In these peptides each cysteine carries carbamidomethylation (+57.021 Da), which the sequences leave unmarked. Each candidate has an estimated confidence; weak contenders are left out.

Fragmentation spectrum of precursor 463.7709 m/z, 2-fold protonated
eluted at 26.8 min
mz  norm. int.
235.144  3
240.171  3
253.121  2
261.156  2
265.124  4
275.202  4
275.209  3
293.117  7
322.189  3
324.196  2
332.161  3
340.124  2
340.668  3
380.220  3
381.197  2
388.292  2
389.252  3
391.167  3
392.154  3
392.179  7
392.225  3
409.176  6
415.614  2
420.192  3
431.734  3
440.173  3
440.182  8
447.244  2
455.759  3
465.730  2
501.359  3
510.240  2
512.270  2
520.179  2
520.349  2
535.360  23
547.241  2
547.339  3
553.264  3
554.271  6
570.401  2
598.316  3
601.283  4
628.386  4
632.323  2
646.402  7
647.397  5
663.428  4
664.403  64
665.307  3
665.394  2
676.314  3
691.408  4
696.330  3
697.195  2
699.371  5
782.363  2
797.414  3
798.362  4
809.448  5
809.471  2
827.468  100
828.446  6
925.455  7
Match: VYQ(deam)FIKK, 0.99
Mods: deamidation on Q3
Elemental formula: C46H71N9O11
Calculated monoisotopic mass: 925.5273 Da
Error: -0.1 ppm
Explained intensity: 55%
Backbone bonds with an ion: 5 of 6
Protein match: T9SS C-terminal target domain-containing protein (D1632_14110, A0A3M7L9R1)
Residues: 618-624
Peak annotations:
235.144 a2
275.209 y2
324.196 y5-NH3 2+
388.292 y3
389.252 FIK internal
392.179 b3
440.182 YQ(deam)F internal
535.360 y4
553.264 YQ(deam)FI internal
664.403 y5
827.468 y6

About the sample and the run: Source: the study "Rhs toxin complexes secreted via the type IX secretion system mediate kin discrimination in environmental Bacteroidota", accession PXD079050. Sample source (organism): Chryseobacterium nematophagum. Conditions of this sample: material: culture supernatant (secreted proteins); genotype: wild type; time: overnight culture; extract: TCA precipitation. The proteins underwent trypsin digestion. For these measurements the instrument was timsTOF HT.